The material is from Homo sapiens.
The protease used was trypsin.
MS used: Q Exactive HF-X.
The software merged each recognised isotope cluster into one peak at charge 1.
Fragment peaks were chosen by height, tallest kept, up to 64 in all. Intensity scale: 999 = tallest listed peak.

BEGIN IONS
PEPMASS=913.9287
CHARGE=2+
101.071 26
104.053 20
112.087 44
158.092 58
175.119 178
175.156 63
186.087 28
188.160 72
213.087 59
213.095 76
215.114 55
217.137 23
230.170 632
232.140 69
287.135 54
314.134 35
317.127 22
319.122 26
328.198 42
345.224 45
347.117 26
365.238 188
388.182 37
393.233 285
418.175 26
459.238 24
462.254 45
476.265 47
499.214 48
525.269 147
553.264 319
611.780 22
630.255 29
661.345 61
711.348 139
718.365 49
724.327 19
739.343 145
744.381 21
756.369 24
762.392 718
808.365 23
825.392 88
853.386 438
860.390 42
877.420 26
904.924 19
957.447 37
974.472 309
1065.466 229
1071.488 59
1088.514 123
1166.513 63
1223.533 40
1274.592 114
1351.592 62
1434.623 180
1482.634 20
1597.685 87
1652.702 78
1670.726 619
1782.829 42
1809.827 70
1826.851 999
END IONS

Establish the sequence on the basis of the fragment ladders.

Taking the precursor at m/z 913.9287 with its charge of 2+, we get a neutral mass of 1825.843 Da.

Starting from water plus a proton (19.018), the y series reads from the C-terminus:
y1 175.119: +156.101 = R
y2 232.140: +57.021 = G
y3 345.224: +113.084 = L/I
y4 476.265: +131.041 = M
y6 661.345: +185.080 = maybe A + N, or G + Q; order not shown
y7 762.392: +101.047 = T
y8 877.420: +115.028 = D
y9 974.472: +97.052 = P
y10 1088.514: +114.042 = N
y11 1274.592: +186.078 = W
y12 1434.623: +160.031 = C(+57.02)
From the last y ion to the intact peptide (MH+): 392.23 = Y with the terminal +229.16

With a proton (1.007) as the starting point, the b ladder from the N-terminus reads:
b1 393.233: +392.226 = Y with the terminal +229.16
b2 553.264: +160.031 = C(+57.02)
b3 739.343: +186.079 = W
b4 853.386: +114.043 = N
b6 1065.466: +212.080 = maybe D + P; order not shown
b7 1166.513: +101.047 = T
b8 1223.533: +57.020 = G
b9 1351.592: +128.059 = Q
b10 1482.634: +131.042 = M
From: last b ion; to: whole peptide (MH+ - H2O); difference: 326.21 = residues left unassigned

The peptide matched here is (tmt)-YC(cam)WNPDTGQMLGR; its mass is calculated as 1825.844 Da. Caveat: nothing in these steps tells L from I.

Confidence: 0.99
Peak identities: {"y1": 175.119, "y2": 232.140, "y3": 345.224, "y4": 476.265, "y6": 661.345, "y7": 762.392, "y8": 877.420, "y9": 974.472, "y10": 1088.514, "y11": 1274.592, "y12": 1434.623, "b1": 393.233, "b2": 553.264, "b3": 739.343, "b4": 853.386, "b6": 1065.466, "b7": 1166.513, "b8": 1223.533, "b9": 1351.592, "b10": 1482.634, "y1-NH3": 158.092, "y2-NH3": 215.114, "y3-NH3": 328.198, "y4-NH3": 459.238, "y7-H2O": 744.381, "y8-NH3": 860.390, "y9-NH3": 957.447, "y10-NH3": 1071.488, "a1": 365.238, "a2": 525.269, "a3": 711.348, "a4": 825.392, "prec-H2O^2": 904.924, "prec": 1826.851, "int GQ": 186.087, "int PD": 213.087, "int TGQ": 287.135, "int PDT": 314.134, "int GQM": 317.127, "int C(cam)W-CO": 319.122, "int C(cam)W": 347.117, "int TGQM": 418.175, "int PDTGQ": 499.214, "int PDTGQM": 630.255, "immonium Q": 101.071, "immonium M": 104.053, "immonium R-NH3": 112.087, "whole tag": 230.170}